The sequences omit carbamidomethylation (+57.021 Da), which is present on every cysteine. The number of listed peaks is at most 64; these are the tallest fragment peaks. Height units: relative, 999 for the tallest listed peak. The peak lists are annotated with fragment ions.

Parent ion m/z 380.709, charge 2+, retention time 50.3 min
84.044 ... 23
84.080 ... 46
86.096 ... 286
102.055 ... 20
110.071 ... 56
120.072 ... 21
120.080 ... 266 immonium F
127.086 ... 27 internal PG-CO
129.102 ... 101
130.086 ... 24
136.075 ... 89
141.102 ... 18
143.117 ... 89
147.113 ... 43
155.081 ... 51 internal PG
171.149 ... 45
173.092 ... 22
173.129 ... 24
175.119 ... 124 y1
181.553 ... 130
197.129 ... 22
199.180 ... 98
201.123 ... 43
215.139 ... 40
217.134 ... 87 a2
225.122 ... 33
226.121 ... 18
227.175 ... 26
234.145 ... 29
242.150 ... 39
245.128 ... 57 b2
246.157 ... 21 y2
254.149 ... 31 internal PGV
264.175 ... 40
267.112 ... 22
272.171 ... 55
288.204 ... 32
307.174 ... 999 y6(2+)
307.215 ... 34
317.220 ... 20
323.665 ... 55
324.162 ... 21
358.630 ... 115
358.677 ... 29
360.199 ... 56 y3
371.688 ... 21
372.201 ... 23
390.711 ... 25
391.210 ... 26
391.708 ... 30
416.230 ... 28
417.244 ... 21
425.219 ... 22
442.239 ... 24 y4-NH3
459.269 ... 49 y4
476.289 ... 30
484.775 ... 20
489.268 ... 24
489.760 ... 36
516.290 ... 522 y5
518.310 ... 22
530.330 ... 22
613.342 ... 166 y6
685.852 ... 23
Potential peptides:
1. FPGVNAR (0.99)
Modified residues: none; Elemental formula: C34H53N11O9; Matched intensity: 53%; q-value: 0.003; Source protein: Ubiquitin-like modifier-activating enzyme ATG7 (Atg7, Q9D906); Precursor neutral mass: 759.403 Da; Cleavage: one end was not made by the enzyme; Stretches of unproven order: none

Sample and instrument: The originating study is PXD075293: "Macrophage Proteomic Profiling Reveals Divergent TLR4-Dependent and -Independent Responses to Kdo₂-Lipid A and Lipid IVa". The biological material was derived from Mus musculus. Recorded for this sample: strain: immortalized bone-marrow-derived macrophages (iBMDM); material: cells; genotype: wild type; treatment: Pam3CSK4 priming then transfected Kdo2-lipid A (double stimulation); time: 6 h priming then 24 h transfection. enzyme=trypsin. Fragmentation by HCD; spectra measured on LTQ Orbitrap Elite.